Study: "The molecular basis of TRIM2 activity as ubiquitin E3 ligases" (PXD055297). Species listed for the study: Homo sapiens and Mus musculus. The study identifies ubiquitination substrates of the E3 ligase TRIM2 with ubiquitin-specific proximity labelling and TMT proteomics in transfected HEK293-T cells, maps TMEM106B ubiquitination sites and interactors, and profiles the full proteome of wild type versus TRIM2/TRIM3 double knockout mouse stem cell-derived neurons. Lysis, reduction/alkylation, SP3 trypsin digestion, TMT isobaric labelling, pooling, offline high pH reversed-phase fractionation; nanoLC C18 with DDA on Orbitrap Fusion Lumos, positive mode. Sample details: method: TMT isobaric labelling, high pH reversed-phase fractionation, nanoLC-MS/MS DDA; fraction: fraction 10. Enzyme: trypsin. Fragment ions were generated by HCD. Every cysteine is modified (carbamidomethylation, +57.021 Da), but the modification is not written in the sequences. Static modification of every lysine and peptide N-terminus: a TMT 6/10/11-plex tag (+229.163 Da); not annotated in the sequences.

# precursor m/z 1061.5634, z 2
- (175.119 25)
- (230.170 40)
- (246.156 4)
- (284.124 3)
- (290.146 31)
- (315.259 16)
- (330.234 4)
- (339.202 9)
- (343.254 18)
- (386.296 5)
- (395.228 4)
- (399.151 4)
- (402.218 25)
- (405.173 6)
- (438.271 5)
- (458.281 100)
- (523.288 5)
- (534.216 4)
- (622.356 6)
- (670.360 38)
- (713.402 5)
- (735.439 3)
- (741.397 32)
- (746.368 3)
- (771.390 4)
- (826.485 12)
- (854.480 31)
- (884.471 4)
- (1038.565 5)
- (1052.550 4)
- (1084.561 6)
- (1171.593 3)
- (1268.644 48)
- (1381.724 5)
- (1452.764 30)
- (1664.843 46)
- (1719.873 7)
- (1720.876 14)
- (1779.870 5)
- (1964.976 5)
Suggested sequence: LDPDAIPSPIQVIEDDR, probability 0.50; else IDPDAIPSPIQVIEDDR, probability 0.50
The sequence fits with Ile and with Leu.
Fragment assignments for the leading candidate:
458.281,b2
1268.644,y11
1664.843,y15
230.170,cleaved tag
670.360,b4
741.397,b5
290.146,y2
854.480,b6
1452.764,y13
175.119,y1
343.254,b1
315.259,a1
826.485,a6
339.202,internal PIQ
405.173,y3
622.356,internal PSPIQV
1084.561,y9
1381.724,y12
1779.870,y16
1038.565,b8
438.271,internal PIQV
713.402,a5
523.288,internal PSPIQ
1052.550,parent-H2O(2+)
395.228,internal IPSP
399.151,internal DPDA
534.216,y4
284.124,internal PDA
1171.593,y10
746.368,y6